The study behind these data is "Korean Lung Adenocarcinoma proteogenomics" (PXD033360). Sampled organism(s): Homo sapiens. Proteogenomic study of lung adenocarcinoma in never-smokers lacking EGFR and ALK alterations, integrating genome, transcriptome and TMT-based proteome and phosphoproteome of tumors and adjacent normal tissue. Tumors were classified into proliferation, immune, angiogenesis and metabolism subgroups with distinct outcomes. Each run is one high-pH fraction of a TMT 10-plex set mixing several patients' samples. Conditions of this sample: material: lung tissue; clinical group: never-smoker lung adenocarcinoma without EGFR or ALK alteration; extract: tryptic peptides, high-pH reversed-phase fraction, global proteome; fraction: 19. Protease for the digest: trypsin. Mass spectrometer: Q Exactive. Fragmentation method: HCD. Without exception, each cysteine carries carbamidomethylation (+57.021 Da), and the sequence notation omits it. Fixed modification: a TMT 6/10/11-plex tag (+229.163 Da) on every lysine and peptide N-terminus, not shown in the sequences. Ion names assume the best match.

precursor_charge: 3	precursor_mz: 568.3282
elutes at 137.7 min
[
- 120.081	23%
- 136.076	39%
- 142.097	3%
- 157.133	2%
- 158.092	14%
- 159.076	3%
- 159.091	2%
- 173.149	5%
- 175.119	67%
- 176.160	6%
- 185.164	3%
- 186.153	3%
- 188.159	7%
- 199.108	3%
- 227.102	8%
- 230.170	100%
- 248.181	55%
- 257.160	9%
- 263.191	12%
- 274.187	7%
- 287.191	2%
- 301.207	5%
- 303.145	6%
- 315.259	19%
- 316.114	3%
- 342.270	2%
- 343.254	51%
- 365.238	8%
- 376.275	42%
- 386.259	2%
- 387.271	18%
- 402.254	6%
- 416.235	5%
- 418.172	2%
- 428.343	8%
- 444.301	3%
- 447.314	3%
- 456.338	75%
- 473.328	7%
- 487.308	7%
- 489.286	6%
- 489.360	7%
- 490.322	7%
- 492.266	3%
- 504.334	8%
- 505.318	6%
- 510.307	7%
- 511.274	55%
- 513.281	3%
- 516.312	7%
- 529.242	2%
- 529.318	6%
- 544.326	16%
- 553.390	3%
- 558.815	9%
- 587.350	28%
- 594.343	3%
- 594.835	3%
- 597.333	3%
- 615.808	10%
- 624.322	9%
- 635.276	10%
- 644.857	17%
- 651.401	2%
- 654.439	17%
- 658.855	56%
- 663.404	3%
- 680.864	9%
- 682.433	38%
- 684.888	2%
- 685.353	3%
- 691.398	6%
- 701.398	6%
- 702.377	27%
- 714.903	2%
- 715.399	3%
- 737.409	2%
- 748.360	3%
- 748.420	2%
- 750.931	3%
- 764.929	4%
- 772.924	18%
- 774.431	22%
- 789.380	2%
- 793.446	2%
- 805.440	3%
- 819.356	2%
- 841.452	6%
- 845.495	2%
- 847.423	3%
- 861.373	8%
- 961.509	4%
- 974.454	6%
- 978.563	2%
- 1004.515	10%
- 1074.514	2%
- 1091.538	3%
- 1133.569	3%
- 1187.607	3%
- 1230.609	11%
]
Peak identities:
- y1, 175.12
- y2, 274.19
- y3, 387.27
- y4, 516.31
- y5, 587.35
- y6, 702.38
- y8++, 511.27
- y10++, 624.32
- y11++, 680.86
- b1, 343.25
- b2, 456.34
- b3, 553.39
- b4, 682.43
- b5, 845.50
- b7++, 558.82
- b9++, 658.86
- b10++, 715.40
- b11++, 764.93
- y1-NH3, 158.09
- y2-NH3, 257.16
- y6-NH3, 685.35
- y7-NH3, 841.45
- y8-NH3, 1004.52
- y10-NH3, 1230.61
- y10-NH3++, 615.81
- a1, 315.26
- a2, 428.34
- a4, 654.44
- int(PE-CO), 199.11
- int(PE), 227.10
- int(DAE), 316.11
- Y immonium, 136.08
- tag ion, 230.17
Candidate: LLPEYRDAEIVR
Confidence: 0.99
Modified residues: only the fixed ones
Elemental formula: C74[13C]4H128N19[15N]O22
Mass error: +0.7 ppm
Bonds covered: 11 of 11
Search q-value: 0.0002
Stretches of unproven order: none
Another precursor seems to contribute: ASVGFGGSCFQK, 3+, precursor 568.30. Ions: y1 376.28, b3 487.31, y2 504.33, b4 544.33, y3 651.40, b5 691.40, b6 748.42, b7 805.44